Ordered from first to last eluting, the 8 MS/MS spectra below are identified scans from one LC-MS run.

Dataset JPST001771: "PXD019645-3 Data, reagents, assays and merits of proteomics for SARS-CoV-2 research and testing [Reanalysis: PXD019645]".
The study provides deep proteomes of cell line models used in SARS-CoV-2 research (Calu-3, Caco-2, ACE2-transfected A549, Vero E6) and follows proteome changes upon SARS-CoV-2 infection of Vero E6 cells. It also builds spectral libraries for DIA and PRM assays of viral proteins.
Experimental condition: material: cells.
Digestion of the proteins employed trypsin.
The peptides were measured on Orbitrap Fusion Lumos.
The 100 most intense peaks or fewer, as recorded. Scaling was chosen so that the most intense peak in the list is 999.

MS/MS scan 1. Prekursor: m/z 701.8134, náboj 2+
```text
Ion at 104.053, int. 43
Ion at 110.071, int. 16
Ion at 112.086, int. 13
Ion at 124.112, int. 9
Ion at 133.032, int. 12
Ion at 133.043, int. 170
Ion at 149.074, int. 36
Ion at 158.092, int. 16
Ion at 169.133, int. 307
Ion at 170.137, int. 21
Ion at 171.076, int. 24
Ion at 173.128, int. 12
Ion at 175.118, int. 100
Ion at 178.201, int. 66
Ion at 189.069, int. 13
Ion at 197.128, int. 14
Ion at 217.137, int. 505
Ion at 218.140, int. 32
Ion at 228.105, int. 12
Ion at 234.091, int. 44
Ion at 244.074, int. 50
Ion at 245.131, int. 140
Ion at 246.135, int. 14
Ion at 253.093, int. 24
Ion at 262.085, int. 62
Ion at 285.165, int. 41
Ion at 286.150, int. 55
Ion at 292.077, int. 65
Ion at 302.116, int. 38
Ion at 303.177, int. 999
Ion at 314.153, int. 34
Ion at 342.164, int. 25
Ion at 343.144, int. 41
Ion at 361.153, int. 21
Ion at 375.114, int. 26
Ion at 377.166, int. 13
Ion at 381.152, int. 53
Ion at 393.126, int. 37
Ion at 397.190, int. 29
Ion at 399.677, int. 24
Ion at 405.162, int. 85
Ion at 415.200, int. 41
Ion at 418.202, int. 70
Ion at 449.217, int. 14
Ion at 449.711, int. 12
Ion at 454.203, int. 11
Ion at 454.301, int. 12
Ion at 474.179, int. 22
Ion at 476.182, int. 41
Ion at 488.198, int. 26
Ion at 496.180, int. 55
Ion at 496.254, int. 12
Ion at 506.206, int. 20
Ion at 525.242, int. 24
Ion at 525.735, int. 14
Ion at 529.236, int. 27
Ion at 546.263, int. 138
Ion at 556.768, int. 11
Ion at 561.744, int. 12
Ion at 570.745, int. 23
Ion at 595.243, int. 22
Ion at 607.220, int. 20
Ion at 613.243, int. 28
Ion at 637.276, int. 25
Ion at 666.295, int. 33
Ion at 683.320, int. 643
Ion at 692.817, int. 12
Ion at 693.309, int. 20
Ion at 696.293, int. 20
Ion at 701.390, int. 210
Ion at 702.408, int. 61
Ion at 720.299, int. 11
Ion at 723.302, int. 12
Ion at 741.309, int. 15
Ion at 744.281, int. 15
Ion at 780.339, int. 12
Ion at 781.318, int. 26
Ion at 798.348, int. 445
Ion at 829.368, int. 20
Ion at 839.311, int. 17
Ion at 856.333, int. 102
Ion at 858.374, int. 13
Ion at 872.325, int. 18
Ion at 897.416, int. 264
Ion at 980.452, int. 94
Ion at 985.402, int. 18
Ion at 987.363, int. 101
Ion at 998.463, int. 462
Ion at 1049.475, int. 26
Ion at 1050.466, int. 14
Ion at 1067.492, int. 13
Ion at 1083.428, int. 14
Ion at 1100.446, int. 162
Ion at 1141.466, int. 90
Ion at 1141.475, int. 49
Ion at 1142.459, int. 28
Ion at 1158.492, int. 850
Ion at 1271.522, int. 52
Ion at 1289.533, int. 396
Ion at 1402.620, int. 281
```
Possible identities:
* IMC[+57.0215]TVDHQDQR - firm, 99%
Ion assignments: y2 (303.177), y9 (1158.492), y5 (683.320), a2 (217.137), y8 (998.463), y6 (798.348), y10 (1289.533), p (1402.620), y7 (897.416), Imm-C(cam) (133.043), b9 (1100.446), b2 (245.131), y4 (546.263), y1 (175.118), y8-H2O (980.452), y9-NH3 (1141.466), b3 (405.162), y3 (418.202), internal-MC[+57.0215] (292.077), internal-C[+57.0215]T (262.085), y2-NH3 (286.150), internal-DHQD (496.180), internal-DHQ (381.152), y10-H2O (1271.522), internal-C[+57.0215]T-H2O (244.074), internal-C[+57.0215]T-CO (234.091), Imm-M (104.053), internal-C[+57.0215]TVD (476.182), y2-H2O (285.165), internal-C[+57.0215]TV-H2O (343.144), internal-MC[+57.0215]T (393.126), y5-NH3 (666.295), a2 M+1 (218.140), y9-NH3 M+1 (1142.459), y4-NH3 (529.236), y6-NH3 (781.318), b4-H2O (488.198), internal-MC[+57.0215]T-H2O (375.114), y5++ (342.164), internal-DH (253.093), y6++ (399.677), y9-H2O++ (570.745), internal-C[+57.0215]TV (361.153), b4 (506.206), Imm-H (110.071), y1-NH3 (158.092), b9-NH3 (1083.428), b2 M+1 (246.135), Imm-R-NH3 (112.086), a3 (377.166), y6-H2O (780.339), b6 (720.299)

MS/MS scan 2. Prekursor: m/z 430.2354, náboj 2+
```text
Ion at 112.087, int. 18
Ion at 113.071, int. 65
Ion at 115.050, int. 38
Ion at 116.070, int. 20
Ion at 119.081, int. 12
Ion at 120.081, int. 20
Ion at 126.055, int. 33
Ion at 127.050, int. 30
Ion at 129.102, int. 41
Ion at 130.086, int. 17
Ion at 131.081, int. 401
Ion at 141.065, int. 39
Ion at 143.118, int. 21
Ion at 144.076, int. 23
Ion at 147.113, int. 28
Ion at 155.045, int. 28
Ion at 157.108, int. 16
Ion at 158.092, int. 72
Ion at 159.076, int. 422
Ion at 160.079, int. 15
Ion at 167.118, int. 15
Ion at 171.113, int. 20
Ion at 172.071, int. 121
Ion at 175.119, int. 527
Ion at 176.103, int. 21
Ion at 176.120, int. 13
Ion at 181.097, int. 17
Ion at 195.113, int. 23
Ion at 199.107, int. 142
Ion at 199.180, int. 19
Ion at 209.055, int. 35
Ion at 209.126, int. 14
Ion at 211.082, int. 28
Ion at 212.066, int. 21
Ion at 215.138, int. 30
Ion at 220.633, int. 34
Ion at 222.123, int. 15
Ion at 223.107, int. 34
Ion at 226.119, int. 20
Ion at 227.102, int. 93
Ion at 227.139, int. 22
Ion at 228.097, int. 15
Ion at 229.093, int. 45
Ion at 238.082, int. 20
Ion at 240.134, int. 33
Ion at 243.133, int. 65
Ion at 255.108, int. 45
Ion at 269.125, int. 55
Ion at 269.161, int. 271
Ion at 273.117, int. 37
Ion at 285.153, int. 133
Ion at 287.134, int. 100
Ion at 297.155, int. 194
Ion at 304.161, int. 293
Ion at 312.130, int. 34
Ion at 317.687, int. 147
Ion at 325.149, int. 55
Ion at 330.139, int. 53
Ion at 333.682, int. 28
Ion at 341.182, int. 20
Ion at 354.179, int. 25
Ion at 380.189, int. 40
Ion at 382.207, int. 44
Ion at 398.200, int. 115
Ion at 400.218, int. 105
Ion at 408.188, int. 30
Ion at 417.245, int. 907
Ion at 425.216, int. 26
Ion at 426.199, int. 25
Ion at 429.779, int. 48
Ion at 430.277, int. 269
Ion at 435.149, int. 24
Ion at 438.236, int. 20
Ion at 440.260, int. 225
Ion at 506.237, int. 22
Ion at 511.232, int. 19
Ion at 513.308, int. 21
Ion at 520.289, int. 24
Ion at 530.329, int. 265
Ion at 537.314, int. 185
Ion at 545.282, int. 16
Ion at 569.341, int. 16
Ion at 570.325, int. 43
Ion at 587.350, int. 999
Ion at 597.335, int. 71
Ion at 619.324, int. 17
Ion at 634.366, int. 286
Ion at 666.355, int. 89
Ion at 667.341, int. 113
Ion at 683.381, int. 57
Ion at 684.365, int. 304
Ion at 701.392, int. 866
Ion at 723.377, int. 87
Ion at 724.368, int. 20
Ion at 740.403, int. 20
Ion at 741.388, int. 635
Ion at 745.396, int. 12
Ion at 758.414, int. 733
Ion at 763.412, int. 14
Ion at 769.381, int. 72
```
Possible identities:
* TGNGLLER - firm, 99%
Ion assignments: y5 (587.350), y3 (417.245), y6 (701.392), y7 (758.414), y7-NH3 (741.388), y1 (175.119), b2 (159.076), a2 (131.081), y6-NH3 (684.365), y2 (304.161), y4 (530.329), internal-NGL (285.153), internal-GN (172.071), b7-H2O (667.341), y3-NH3 (400.218), y2-NH3 (287.134), y1-NH3 (158.092), internal-LE (243.133), y6-H2O (683.381), b4 (330.139), internal-GNG (229.093), b3-H2O (255.108), y5-NH3 (570.325), b2-H2O (141.065), b3 (273.117), b4-H2O (312.130), internal-LE-CO (215.138), b5-H2O (425.216), b5-NH3 (426.199), internal-GN-CO (144.076), internal-GL-CO (143.118), y7-H2O (740.403), internal-GL (171.113), Imm-R-NH3 (112.087), y5-H2O (569.341), y1-H2O (157.108), b2 M+1 (160.079), y1 M+1 (176.120)

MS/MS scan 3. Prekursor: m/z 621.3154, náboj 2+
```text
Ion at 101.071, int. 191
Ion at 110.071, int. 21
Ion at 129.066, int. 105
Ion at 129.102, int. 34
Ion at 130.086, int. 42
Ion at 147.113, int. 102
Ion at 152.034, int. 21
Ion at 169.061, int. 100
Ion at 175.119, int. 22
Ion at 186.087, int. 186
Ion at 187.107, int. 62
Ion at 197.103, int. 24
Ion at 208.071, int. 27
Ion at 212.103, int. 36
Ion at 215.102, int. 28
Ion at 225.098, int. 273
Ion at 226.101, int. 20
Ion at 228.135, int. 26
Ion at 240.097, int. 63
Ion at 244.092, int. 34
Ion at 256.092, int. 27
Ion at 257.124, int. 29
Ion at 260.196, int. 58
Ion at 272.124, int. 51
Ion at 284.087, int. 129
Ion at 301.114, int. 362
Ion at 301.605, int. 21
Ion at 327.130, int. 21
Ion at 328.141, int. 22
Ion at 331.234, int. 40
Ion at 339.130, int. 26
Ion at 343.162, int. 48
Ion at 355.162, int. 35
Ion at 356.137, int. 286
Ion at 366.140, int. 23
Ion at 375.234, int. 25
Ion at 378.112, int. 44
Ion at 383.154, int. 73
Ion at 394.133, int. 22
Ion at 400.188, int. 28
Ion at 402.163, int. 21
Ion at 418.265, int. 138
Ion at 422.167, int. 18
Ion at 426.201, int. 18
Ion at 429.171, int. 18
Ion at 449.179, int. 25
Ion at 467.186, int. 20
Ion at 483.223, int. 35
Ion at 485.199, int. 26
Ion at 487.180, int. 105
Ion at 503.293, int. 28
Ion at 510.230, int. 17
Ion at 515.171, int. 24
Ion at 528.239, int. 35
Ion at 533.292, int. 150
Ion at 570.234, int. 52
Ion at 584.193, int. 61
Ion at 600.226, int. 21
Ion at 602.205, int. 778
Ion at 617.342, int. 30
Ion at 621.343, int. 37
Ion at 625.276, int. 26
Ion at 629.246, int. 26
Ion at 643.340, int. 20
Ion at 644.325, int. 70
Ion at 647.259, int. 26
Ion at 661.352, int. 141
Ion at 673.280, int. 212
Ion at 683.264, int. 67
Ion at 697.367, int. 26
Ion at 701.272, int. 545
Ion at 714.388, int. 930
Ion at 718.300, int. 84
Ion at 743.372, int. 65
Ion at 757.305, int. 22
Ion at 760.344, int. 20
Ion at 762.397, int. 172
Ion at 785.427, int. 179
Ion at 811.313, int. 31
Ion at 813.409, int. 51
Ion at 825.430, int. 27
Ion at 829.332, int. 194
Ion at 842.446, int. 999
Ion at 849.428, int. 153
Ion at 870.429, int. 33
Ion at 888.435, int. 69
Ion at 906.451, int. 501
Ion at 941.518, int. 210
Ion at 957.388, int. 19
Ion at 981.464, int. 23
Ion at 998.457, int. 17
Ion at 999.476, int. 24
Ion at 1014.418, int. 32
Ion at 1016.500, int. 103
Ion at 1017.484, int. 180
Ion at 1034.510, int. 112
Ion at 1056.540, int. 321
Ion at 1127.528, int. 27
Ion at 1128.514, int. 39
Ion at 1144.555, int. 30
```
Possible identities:
* GQDVGAPNGALSR - firm, 99%
Ion assignments: y9 (842.446), y7 (714.388), b3 (301.114), y11 (1056.540), y10 (941.518), Imm-Q (101.071), b2 (186.087), y8 (785.427), b3-NH3 (284.087), b2-NH3 (169.061), b4-NH3 (383.154), internal-DVG (272.124), internal-QDV (343.162), b6 (528.239), y6 (617.342), y5 (503.293), y7-NH3 (697.367), internal-VGA (228.135), y3 (375.234), y1 (175.119), b6-H2O (510.230)

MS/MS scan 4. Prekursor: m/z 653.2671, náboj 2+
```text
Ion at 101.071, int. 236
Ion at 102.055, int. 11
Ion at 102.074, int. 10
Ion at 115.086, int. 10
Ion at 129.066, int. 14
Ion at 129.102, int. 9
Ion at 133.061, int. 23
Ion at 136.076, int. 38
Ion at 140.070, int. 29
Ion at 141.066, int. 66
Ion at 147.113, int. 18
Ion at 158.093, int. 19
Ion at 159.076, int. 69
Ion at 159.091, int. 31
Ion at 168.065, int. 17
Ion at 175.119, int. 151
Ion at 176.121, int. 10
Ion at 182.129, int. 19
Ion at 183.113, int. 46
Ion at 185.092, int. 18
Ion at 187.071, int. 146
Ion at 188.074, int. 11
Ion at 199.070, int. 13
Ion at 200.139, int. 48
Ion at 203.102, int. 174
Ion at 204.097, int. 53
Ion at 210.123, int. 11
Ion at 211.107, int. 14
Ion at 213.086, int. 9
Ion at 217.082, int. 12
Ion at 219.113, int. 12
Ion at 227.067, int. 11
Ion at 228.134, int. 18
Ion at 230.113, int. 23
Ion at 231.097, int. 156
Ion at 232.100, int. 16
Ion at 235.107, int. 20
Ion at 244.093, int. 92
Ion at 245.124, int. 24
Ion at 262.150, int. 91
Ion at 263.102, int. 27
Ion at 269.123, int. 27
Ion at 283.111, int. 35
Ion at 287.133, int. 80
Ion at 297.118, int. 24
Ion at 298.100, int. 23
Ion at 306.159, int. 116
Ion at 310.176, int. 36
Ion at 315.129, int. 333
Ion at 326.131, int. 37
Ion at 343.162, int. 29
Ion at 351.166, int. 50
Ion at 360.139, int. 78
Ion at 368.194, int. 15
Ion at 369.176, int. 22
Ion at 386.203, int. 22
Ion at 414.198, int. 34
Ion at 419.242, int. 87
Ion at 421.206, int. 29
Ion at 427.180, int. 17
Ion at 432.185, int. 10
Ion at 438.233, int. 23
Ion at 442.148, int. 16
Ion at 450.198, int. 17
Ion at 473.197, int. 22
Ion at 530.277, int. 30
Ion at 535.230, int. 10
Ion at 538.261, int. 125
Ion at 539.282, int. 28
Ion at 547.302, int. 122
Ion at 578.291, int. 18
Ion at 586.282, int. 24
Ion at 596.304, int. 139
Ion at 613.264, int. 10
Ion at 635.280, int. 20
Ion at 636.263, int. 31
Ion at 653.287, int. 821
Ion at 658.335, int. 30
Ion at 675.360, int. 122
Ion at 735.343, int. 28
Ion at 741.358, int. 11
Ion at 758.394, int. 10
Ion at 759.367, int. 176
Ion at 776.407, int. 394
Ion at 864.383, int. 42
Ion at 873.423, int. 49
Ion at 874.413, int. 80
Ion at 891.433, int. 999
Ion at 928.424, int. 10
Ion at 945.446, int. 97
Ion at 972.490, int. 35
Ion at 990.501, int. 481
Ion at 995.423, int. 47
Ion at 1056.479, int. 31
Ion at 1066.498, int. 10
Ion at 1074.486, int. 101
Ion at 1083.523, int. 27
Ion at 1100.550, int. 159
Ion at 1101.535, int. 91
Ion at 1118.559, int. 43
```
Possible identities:
* M[+15.9949]YMESLEAC[+57.0215]R - good, 85%
Ion assignments: y1 (175.119), y8 (995.423), y7 (864.383), Imm-Y (136.076), a2 (283.111), y6 (735.343), y1-NH3 (158.093), b3 (442.148), Imm-E (102.055), y1 M+1 (176.121), y4 (535.230)

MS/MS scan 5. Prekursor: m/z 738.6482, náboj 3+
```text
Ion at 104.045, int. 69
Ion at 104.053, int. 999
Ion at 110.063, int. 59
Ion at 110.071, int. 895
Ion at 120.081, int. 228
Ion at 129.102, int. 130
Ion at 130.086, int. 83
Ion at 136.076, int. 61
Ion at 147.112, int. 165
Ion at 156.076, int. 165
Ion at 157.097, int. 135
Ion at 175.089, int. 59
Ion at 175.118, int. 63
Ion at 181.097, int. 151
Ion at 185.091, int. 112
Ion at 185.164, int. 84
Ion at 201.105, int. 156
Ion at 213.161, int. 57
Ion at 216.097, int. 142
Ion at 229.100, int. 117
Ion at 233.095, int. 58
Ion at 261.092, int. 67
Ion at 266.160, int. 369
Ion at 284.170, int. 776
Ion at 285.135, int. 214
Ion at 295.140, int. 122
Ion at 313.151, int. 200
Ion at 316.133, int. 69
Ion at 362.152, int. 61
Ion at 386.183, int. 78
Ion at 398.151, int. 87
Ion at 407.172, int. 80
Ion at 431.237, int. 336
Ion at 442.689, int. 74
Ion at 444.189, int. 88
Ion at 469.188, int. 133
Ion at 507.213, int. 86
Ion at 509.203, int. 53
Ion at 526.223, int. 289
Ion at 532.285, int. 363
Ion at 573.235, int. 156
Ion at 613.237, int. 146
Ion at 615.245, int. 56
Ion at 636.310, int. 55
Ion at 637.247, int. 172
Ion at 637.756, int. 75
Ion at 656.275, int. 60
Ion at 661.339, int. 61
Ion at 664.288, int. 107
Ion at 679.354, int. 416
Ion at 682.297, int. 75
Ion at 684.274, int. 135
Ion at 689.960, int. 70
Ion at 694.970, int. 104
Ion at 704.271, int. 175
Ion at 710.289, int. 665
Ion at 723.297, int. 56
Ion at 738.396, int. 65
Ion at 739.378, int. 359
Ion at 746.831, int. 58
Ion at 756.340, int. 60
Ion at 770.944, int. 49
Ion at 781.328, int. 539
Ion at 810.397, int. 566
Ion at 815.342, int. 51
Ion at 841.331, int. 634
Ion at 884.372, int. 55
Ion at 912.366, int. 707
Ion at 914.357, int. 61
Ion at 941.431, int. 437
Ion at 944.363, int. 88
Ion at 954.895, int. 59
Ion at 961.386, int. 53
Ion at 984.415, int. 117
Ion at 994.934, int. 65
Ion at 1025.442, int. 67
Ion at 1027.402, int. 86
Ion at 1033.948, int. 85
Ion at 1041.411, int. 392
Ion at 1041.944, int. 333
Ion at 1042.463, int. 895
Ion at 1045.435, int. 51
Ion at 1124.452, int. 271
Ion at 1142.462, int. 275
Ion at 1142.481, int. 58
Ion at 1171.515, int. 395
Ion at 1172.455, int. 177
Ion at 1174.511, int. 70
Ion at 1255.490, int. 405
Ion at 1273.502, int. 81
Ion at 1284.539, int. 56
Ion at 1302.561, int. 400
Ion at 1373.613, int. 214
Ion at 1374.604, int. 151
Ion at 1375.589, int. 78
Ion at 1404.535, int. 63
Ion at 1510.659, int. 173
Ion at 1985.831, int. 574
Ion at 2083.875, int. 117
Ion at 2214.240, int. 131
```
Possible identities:
* MPSQMEHAMETMMFTFHK - firm, 99%
Ion assignments: Imm-M (104.053), Imm-H (110.071), y2 (284.170), b8 (912.366), internal-PSQMEH (710.289), b7 (841.331), y16 (1985.831), y6 (810.397), y7 (941.431), y5 (679.354), b11-H2O (1255.490), y10 (1302.561), y9 (1171.515), y2-H2O (266.160), y4 (532.285), y3 (431.237), y17++ (1041.944), Imm-F (120.081), internal-FH (285.135), y11 (1373.613), internal-PSQ (313.151), b10 (1172.455), b6 (704.271), y12 (1510.659), b11++ (637.247), y1 (147.112), a2 (201.105), internal-PSQME (573.235), internal-SQ (216.097), internal-PS-CO (157.097), internal-MEHA (469.188), y1-H2O (129.102), internal-PSQ-H2O (295.140), y16-H2O++ (984.415), b2 (229.100), internal-PS (185.091), b4 (444.189), y1-NH3 (130.086), b11 (1273.502), internal-TFH (386.183), b3 (316.133), y8-NH3 (1025.442), internal-ME (261.092), b12 (1404.535), y5-H2O (661.339), y12-H2O++ (746.831), internal-TM (233.095), y10-H2O (1284.539), a8 (884.372)

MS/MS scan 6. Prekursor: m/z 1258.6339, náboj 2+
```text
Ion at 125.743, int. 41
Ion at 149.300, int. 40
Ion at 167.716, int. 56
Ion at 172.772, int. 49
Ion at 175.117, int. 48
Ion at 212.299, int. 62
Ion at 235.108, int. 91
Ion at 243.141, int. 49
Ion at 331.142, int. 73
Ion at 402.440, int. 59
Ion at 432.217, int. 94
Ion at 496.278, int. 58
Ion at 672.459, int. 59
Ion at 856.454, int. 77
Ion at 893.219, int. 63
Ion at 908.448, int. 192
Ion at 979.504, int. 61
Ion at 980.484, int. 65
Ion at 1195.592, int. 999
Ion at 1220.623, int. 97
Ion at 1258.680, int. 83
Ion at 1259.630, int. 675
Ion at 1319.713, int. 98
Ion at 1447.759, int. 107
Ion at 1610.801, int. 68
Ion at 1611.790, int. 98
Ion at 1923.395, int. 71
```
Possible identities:
* YAMQALDIYQVQIAGNGQTYIR - good, 90%
Ion assignments: y8 (908.448), y13 (1447.759), y12 (1319.713), y11 (1220.623), b2 (235.108), internal-AMQ (331.142), y14 (1610.801), y9 (979.504), y1 (175.117)

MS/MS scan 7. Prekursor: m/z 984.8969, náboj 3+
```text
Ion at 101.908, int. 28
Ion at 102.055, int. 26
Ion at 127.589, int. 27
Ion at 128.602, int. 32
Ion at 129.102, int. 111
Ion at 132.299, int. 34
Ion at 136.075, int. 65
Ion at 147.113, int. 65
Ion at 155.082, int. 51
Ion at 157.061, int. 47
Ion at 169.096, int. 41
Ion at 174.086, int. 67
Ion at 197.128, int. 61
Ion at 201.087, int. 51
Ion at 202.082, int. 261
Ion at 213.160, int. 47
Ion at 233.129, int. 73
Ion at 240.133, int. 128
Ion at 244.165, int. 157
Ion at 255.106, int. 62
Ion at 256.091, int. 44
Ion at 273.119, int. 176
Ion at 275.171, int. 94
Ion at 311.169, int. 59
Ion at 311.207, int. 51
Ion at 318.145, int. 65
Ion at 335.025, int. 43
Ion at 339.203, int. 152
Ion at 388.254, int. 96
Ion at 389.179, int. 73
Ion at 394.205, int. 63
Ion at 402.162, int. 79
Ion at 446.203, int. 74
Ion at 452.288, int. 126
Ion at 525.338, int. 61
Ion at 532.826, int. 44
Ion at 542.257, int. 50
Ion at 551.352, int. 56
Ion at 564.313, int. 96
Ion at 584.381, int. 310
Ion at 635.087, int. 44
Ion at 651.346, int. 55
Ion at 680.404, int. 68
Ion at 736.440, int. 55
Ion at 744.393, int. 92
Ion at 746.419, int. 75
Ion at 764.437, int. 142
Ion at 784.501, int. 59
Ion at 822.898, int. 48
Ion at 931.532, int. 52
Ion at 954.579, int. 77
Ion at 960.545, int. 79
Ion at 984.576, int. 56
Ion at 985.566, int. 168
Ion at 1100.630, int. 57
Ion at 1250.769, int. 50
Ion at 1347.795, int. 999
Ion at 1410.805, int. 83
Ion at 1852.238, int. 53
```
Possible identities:
* NSAEPAAVIVEKPLSVPPAQGLSIPVIGAK - good, 90%
Ion assignments: y14 (1347.795), y6 (584.381), b2 (202.082), b3 (273.119), y5++ (244.165), internal-PAAV (339.203), internal-PAA (240.133), internal-PAAVI (452.288), y1-H2O (129.102), internal-PPAQGL (564.313), y4 (388.254), y3 (275.171), y29-H2O++ (1410.805), b4 (402.162), a2 (174.086), y1 (147.113), internal-PPAQ (394.205), b3-H2O (255.106), internal-VP (197.128), y8 (784.501), internal-PAAVIV (551.352), internal-AE (201.087), internal-VI (213.160), y11-H2O++ (532.826), b3-NH3 (256.091), internal-PA (169.096), Imm-E (102.055)

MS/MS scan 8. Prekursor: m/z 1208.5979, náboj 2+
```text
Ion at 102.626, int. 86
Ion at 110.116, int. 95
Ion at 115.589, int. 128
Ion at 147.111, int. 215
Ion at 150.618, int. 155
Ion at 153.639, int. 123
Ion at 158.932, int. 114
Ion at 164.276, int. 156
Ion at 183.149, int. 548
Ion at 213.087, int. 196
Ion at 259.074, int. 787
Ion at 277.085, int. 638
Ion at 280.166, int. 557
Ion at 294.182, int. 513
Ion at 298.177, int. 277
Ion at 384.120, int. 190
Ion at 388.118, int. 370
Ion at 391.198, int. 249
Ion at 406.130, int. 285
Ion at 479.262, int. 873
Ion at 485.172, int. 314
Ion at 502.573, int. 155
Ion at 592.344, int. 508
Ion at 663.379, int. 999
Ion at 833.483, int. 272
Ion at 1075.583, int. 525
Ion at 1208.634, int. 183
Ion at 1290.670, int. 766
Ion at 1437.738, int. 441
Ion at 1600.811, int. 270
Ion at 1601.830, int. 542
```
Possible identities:
* EM[+15.9949]EPISIYFSQGGQAVAIGQFK - firm, 99%
Ion assignments: y6 (663.379), y4 (479.262), b2-H2O (259.074), y13 (1290.670), b2 (277.085), internal-PIS-H2O (280.166), y11 (1075.583), y2 (294.182), y5 (592.344), y14 (1437.738), b3-H2O (388.118), b4-H2O (485.172), b3 (406.130), internal-PIS (298.177), y8 (833.483), y15 (1600.811), y1 (147.111), b2-CH4SO (213.087)